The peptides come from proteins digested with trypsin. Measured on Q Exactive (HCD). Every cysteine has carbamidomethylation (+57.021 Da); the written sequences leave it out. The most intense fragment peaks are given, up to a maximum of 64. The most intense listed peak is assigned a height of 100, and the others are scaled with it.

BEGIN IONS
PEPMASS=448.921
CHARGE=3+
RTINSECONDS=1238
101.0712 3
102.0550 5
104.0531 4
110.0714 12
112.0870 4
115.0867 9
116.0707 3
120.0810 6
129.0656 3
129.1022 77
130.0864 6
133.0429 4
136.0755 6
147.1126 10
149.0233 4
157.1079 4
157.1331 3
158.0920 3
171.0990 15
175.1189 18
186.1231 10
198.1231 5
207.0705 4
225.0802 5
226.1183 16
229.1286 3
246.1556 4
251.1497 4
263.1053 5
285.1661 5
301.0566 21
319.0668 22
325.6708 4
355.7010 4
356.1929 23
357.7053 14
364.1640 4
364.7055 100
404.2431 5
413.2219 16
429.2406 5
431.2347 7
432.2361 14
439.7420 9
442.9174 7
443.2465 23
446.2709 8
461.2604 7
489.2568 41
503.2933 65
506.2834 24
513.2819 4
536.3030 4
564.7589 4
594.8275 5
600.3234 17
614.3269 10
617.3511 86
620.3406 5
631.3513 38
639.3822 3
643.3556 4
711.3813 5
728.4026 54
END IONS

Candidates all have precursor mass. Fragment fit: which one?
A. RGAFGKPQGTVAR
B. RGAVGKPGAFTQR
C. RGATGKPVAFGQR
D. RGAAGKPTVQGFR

Option A.

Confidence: 99%
Peak annotations:
- 364.7055: y7^2
- 617.3511: b6
- 503.2933: y5
- 728.4026: y7
- 489.2568: b5
- 631.3513: y6
- 443.2465: prec-NH3^3
- 356.1929: y7-NH3^2
- 175.1189: y1
- 600.3234: b6-NH3
- 413.2219: b8-NH3^2
- 226.1183: int PQ
- 357.7053: b7^2
- 432.2361: b4
- 186.1231: int GK
- 614.3269: y6-NH3
- 446.2709: y4
- 461.2604: a5
- 442.9174: prec-H2O^3
- 120.0810: imm F
- 198.1231: int PQ-CO
- 594.8275: y12^2
- 429.2406: y4-NH3
- 404.2431: a4
- 711.3813: y7-NH3
- 285.1661: b3
- 355.7010: y7-H2O^2
- 112.0870: imm R-NH3
- 157.1079: y1-H2O
- 246.1556: y2
- 158.0920: y1-NH3
- 101.0712: imm Q
- 129.0656: int GA
- 229.1286: y2-NH3